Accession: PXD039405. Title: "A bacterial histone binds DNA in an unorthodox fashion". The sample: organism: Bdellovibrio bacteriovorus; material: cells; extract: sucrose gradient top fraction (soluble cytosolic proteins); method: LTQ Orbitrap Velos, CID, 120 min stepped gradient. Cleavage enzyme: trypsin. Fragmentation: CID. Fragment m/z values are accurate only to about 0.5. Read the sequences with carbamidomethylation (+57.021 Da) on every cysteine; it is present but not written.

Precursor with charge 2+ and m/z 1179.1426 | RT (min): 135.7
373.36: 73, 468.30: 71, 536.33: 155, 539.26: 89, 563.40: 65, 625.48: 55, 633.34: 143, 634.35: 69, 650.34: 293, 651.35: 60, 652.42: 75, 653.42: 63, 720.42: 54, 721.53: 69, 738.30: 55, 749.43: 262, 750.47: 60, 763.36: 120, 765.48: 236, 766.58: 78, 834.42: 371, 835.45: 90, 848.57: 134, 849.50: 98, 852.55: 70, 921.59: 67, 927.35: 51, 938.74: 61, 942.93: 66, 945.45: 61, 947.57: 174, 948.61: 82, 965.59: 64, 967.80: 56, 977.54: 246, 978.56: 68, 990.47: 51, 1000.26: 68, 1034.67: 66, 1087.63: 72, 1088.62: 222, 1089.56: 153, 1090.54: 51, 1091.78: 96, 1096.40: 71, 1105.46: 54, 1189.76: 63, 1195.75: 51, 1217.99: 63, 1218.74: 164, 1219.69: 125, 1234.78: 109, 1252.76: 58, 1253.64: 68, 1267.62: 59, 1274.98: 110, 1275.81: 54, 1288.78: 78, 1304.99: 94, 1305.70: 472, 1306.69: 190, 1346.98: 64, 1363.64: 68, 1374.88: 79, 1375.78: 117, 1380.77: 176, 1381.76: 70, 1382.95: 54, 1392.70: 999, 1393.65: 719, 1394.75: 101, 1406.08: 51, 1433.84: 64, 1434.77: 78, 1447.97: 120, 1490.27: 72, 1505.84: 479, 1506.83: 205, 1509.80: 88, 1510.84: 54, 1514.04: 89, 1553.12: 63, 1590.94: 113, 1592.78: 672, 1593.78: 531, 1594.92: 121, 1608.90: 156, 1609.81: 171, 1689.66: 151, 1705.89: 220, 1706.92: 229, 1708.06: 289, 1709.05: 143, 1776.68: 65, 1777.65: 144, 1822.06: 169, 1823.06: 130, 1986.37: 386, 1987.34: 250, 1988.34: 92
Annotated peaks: 373.36 [y3]; 468.30 [b5]; 536.33 [y4]; 563.40 [b6-H2O]; 633.34 [y5-NH3]; 650.34 [y5]; 651.35 [y5 isotope]; 652.42 [b7]; 749.43 [y6]; 750.47 [y6 isotope]; 765.48 [b8]; 766.58 [b8 isotope]; 834.42 [b9-H2O]; 835.45 [b9-H2O isotope]; 848.57 [y7]; 852.55 [b9]; 945.45 [y17 2+]; 947.57 [b10-H2O]; 948.61 [b10-H2O isotope]; 965.59 [b10]; 977.54 [y8]; 978.56 [y8 isotope]; 1034.67 [b11-H2O]; 1087.63 [y9-H2O]; 1088.62 [y9-NH3]; 1089.56 [y9-NH3 isotope]; 1105.46 [y9]; 1218.74 [y10]; 1219.69 [y10 isotope]; 1234.78 [b13-H2O]; 1252.76 [b13]; 1305.70 [y11]; 1306.69 [y11 isotope]; 1375.78 [y12-NH3]; 1380.77 [b14]; 1381.76 [b14 isotope]; 1392.70 [y12]; 1393.65 [y12 isotope]; 1505.84 [y13]; 1506.83 [y13 isotope]; 1509.80 [b15]; 1510.84 [b15 isotope]; 1590.94 [b16-H2O]; 1592.78 [y14]; 1593.78 [y14 isotope]; 1608.90 [b16]; 1609.81 [b16 isotope]; 1705.89 [y15]; 1706.92 [y15 isotope]; 1708.06 [b17]; 1709.05 [b17 isotope]; 1822.06 [b18]; 1823.06 [b18 isotope]
Top hit: LGPAELAISISSLQEVVNYPEK
How sure: firm
Next best: none found
Mods: none
Calculated mass: 2356.2526 Da
Error: +7.7 ppm
Explained intensity: 72%
Bond coverage: 14 of 21
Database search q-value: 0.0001
Organism: Bdellovibrio bacteriovorus
Observed mass: 2356.271 Da
Order not shown by the fragments: L1-E5, L6-A7, P20-K22